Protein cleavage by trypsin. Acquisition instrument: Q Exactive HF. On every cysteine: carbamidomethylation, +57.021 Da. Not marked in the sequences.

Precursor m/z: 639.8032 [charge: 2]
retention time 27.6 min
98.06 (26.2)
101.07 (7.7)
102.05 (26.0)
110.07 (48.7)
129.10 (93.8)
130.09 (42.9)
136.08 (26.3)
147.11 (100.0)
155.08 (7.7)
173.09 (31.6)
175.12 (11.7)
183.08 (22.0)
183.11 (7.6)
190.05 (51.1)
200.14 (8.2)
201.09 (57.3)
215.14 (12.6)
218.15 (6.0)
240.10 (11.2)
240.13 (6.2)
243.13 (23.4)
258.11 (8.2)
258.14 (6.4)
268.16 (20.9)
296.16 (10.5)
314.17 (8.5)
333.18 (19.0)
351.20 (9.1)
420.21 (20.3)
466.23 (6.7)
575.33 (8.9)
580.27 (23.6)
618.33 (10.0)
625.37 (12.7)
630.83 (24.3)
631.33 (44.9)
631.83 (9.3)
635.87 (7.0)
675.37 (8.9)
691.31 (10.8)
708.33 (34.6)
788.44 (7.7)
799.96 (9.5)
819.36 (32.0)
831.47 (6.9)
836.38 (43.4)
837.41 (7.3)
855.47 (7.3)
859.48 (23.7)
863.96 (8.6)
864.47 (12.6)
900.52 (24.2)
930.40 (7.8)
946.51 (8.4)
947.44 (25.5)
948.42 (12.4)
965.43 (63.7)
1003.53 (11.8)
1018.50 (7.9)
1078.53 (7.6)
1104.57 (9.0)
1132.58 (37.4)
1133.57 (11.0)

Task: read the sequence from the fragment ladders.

The precursor, m/z 639.8032 with charge state 2+, has neutral mass 1277.592 Da.

With water plus a proton (19.018) as the starting point, the y ladder from the C-terminus reads:
y1 147.11: +128.09 = K
y3 351.20: +204.09 = a gap that could be F + G
y4 466.23: +115.03 = D
y5 580.27: +114.04 = N
y6 708.33: +128.06 = Q
y7 836.38: +128.05 = Q
y8 965.43: +129.05 = E
Mass difference, last y ion to MH+: 313.17 = a gap that this step does not resolve

Reading the b ions from the N-terminus, with a proton (1.007) as the start:
b2 201.09: +200.08 = a gap that could be A + E
b3 314.17: +113.08 = L/I

Combined: <200.08>LEQQND<204.09>K. These steps give only the mass of each gap. I and L are not distinguished.

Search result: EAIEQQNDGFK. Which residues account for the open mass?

200.08: EA, 200.080 by calculation
204.09: GF, 204.090 by calculation
Its calculated mass is 1277.589 Da, and the precursor gives 1277.592.

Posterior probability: 99%
Marked peaks:
* 147.11 = y1+
* 351.20 = y3+
* 466.23 = y4+
* 580.27 = y5+
* 708.33 = y6+
* 836.38 = y7+
* 965.43 = y8+
* 201.09 = b2+
* 314.17 = b3+
* 129.10 = y1-H2O+
* 130.09 = y1-NH3+
* 691.31 = y6-NH3+
* 819.36 = y7-NH3+
* 948.42 = y8-NH3+
* 183.08 = b2-H2O+
* 296.16 = b3-H2O+
* 102.05 = a1+
* 173.09 = a2+
* 215.14 = int IE-CO
* 240.10 = int EQ-H2O
* 243.13 = int IE
* 258.11 = int EQ
* 101.07 = immonium Q
Looks chimeric with: RLQLNYASGEK, charge 2, m/z 639.84; its peaks: y3+ 333.18, y4+ 420.21, b5+ 625.37, b6+ 788.44, b7+ 859.48, b8+ 946.51, b9+ 1003.53